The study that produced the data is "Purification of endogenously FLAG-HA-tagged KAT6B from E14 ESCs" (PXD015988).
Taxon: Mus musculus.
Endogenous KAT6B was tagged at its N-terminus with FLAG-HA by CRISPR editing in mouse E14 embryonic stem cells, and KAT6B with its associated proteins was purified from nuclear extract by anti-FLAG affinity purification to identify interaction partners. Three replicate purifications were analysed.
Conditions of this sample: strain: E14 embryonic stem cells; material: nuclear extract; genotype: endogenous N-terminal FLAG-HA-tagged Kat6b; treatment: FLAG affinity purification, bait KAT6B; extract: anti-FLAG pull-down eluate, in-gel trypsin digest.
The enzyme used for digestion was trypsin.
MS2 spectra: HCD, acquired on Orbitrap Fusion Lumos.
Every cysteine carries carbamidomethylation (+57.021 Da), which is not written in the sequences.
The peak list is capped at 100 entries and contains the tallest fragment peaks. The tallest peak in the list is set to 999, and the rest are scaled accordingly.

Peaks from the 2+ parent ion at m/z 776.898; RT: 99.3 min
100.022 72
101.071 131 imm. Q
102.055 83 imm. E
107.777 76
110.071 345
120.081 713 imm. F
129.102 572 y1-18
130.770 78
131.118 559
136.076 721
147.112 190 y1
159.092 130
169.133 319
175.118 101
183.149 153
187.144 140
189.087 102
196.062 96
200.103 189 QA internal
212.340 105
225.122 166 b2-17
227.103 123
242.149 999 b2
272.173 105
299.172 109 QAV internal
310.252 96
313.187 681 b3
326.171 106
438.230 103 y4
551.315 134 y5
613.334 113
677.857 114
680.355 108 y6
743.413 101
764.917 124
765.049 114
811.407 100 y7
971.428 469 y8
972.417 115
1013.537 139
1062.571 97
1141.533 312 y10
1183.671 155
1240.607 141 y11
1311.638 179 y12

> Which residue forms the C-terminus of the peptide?
The residue is lysine (K).

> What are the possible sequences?
  IQAVAVCMEIGSFK	99%

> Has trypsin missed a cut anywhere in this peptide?
None.